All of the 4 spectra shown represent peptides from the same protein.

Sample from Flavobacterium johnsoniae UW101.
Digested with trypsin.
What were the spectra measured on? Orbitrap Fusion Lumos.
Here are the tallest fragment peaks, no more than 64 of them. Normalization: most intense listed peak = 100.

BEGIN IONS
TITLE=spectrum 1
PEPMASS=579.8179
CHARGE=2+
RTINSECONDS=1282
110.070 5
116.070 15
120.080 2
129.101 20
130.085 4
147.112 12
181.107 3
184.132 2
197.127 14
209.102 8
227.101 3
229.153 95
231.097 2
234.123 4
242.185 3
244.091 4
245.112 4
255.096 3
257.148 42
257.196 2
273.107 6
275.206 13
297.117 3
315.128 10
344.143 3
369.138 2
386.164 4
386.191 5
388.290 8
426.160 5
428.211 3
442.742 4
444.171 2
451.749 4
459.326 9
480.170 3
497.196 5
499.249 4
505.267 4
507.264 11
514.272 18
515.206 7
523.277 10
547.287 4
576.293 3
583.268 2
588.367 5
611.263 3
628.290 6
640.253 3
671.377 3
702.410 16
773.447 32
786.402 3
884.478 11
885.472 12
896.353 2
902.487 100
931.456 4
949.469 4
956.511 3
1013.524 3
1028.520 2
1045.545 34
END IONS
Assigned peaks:
| m/z | ion |
|---|---|
| 147.112 | y(1) +K |
| 275.206 | y(2) +K |
| 388.290 | y(3) +L |
| 459.326 | y(4) +A |
| 588.367 | y(5) +E |
| 702.410 | y(6) +N |
| 773.447 | y(7) +A |
| 902.487 | y(8) +E |
| 451.749 | y(8)++ |
| 1045.545 | y(9) +E[+14.0157] |
| 523.277 | y(9)++ |
| 257.148 | b(2) +IE[+14.0157] |
| 386.191 | b(3) +E |
| 129.101 | y(1)-H2O |
| 130.085 | y(1)-NH3 |
| 257.196 | y(2)-H2O |
| 884.478 | y(8)-H2O |
| 442.742 | y(8)-H2O++ |
| 1028.520 | y(9)-NH3 |
| 514.272 | y(9)-H2O++ |
| 229.153 | a(2) |
| 242.185 | int LK |
| 244.091 | int NE |
| 245.112 | int E[+14.0157]E-CO |
| 255.096 | int E[+14.0157]E-H2O |
| 273.107 | int E[+14.0157]E |
| 297.117 | int EAN-H2O |
| 315.128 | int EAN |
| 344.143 | int E[+14.0157]EA |
| 386.164 | int ANEA |
| 428.211 | int NEAL |
| 444.171 | int EANE |
Potential peptides:
#1 IE[+14.0157]EANEALKK (90%)

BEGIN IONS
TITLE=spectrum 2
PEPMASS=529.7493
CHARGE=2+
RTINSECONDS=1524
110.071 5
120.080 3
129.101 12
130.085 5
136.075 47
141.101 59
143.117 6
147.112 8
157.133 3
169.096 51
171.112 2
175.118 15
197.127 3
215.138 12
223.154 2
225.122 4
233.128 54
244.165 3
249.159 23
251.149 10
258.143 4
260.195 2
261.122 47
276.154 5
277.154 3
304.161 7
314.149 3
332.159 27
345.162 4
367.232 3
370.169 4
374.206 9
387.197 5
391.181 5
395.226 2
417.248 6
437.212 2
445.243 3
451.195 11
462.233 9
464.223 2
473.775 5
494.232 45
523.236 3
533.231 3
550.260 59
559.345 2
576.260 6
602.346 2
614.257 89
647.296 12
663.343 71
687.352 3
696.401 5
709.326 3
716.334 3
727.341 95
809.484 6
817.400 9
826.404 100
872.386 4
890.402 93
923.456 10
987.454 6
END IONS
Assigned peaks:
| m/z | ion |
|---|---|
| 175.118 | y(1) +R |
| 304.161 | y(2) +E |
| 451.195 | y(3) +M[+15.9949] |
| 614.257 | y(4) +Y |
| 727.341 | y(5) +I |
| 890.402 | y(6) +Y |
| 987.454 | y(7) +P |
| 494.232 | y(7)++ |
| 169.096 | b(2) +AP |
| 332.159 | b(3) +Y |
| 445.243 | b(4) +I |
| 387.197 | y(3)-CH4SO |
| 550.260 | y(4)-CH4SO |
| 663.343 | y(5)-CH4SO |
| 709.326 | y(5)-H2O |
| 826.404 | y(6)-CH4SO |
| 872.386 | y(6)-H2O |
| 923.456 | y(7)-CH4SO |
| 462.233 | y(7)-CH4SO++ |
| 314.149 | b(3)-H2O |
| 141.101 | a(2) |
| 417.248 | a(4) |
| 233.128 | int PY-CO |
| 249.159 | int YI-CO |
| 261.122 | int PY |
| 277.154 | int YI |
| 374.206 | int PYI |
| 136.075 | immonium Y |
Potential peptides:
#1 APYIYM[+15.9949]ER (99%)

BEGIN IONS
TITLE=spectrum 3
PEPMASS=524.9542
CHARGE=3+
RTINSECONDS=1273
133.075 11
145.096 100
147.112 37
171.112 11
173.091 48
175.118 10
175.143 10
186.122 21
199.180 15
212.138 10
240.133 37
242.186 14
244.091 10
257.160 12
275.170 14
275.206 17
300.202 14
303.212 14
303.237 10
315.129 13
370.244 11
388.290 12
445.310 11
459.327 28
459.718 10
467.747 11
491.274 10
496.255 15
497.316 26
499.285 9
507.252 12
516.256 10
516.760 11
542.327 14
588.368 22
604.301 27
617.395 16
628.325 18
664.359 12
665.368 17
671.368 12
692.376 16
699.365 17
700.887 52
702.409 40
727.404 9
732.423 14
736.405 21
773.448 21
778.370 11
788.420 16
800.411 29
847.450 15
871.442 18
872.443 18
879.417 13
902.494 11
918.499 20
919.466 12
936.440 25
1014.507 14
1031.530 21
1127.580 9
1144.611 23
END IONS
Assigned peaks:
| m/z | ion |
|---|---|
| 147.112 | y(1) +K |
| 275.206 | y(2) +K |
| 388.290 | y(3) +L |
| 459.327 | y(4) +A |
| 588.368 | y(5) +E |
| 702.409 | y(6) +N |
| 773.448 | y(7) +A |
| 902.494 | y(8) +E |
| 1031.530 | y(9) +E |
| 1144.611 | y(10) +I |
| 665.368 | y(11)++ +K[+57.0215] |
| 700.887 | y(12)++ +A |
| 736.405 | y(13)++ +A |
| 491.274 | y(13)+++ |
| 173.091 | b(2) +TA |
| 542.327 | b(5) +AK[+57.0215]I |
| 671.368 | b(6) +E |
| 800.411 | b(7) +E |
| 871.442 | b(8) +A |
| 1014.507 | y(9)-NH3 |
| 1127.580 | y(10)-NH3 |
| 692.376 | y(12)-NH3++ |
| 727.404 | y(13)-H2O++ |
| 145.096 | a(2) |
| 242.186 | int LK |
| 244.091 | int NE |
| 257.160 | int AK[+57.0215] |
| 315.129 | int EAN |
| 370.244 | int AK[+57.0215]I |
| 499.285 | int AK[+57.0215]IE |
| 872.443 | b(8) isotope |
Potential peptides:
#1 TAAK[+57.0215]IEEANEALKK (90%)

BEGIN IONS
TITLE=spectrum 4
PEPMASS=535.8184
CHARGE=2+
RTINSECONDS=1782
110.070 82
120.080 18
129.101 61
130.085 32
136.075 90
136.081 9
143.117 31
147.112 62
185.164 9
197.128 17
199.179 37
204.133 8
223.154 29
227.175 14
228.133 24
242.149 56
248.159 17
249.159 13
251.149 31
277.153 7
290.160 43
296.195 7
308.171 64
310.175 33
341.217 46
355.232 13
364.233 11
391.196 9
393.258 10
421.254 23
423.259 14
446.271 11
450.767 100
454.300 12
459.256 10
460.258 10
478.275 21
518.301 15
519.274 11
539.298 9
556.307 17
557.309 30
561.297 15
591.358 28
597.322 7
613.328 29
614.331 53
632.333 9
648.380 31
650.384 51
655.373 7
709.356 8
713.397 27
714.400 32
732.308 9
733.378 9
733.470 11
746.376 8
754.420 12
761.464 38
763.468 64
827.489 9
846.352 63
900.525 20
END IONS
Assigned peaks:
| m/z | ion |
|---|---|
| 147.112 | y(1) +K |
| 310.175 | y(2) +Y |
| 423.259 | y(3) +L |
| 650.384 | y(5) +IN |
| 763.468 | y(6) +I |
| 900.525 | y(7) +H |
| 450.767 | y(7)++ |
| 308.171 | b(3) +GIH |
| 421.254 | b(4) +I |
| 648.380 | b(6) +IN |
| 761.464 | b(7) +L |
| 129.101 | y(1)-H2O |
| 130.085 | y(1)-NH3 |
| 290.160 | b(3)-H2O |
| 143.117 | a(2) |
| 393.258 | a(4) |
| 733.470 | a(7) |
| 199.179 | int II-CO |
| 223.154 | int IH-CO |
| 227.175 | int II |
| 228.133 | int IN |
| 249.159 | int LY-CO |
| 251.149 | int IH |
| 277.153 | int LY |
| 341.217 | int IIN |
| 364.233 | int IHI |
| 391.196 | int NLY |
| 454.300 | int IINL |
| 478.275 | int HIIN |
| 110.070 | immonium H |
| 136.075 | immonium Y |
Potential peptides:
#1 GIHIINLYK (99%)

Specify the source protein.
Small ribosomal subunit protein uS2 (rpsB, A5FJG9).

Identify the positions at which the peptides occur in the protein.
APYIYMER (29-36), GIHIINLYK (38-46), TAAKIEEANEALKK (47-60), IEEANEALKK (51-60).

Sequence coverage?
They cover 12% of the protein, 31 of its 254 residues.